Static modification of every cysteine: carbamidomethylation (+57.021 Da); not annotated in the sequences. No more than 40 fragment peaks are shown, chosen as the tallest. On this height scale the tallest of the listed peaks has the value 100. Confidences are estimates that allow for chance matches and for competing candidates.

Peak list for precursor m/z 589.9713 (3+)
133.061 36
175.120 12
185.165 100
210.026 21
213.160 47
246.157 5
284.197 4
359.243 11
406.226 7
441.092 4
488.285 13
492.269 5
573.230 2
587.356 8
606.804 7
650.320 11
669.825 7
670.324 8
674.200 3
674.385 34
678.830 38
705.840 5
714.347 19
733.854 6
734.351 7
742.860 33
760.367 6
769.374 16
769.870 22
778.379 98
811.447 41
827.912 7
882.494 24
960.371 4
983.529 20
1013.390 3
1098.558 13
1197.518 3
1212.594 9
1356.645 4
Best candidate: IVAGAGSNDTAHSVELAR [99%]
Modified residues: none | Elemental formula: C73H122N24O27 | Calculated mass: 1766.8911 Da | Precursor error: +0.5 ppm | Intensity explained: 85% | Cleavages seen: 16 of 17 | Residues the ladder does not order: T10-A11
Assignments: 175.120 y1, 185.165 a2, 213.160 b2, 246.157 y2, 284.197 b3, 359.243 y3, 406.226 y7^2, 488.285 y4, 492.269 y9^2, 587.356 y5, 606.804 y11^2, 650.320 y12^2, 669.825 y13-18^2, 670.324 y13-17^2, 674.385 y6, 678.830 y13^2, 705.840 y14-17^2, 714.347 y14^2, 733.854 y15-18^2, 734.351 y15-17^2, 742.860 y15^2, 769.374 y16-18^2, 769.870 y16-17^2, 778.379 y16^2, 811.447 y7, 827.912 y17^2, 983.529 y9, 1098.558 y10, 1212.594 y11, 1356.645 y13

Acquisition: Peptides were generated by digestion with trypsin. Measured on Q Exactive (HCD).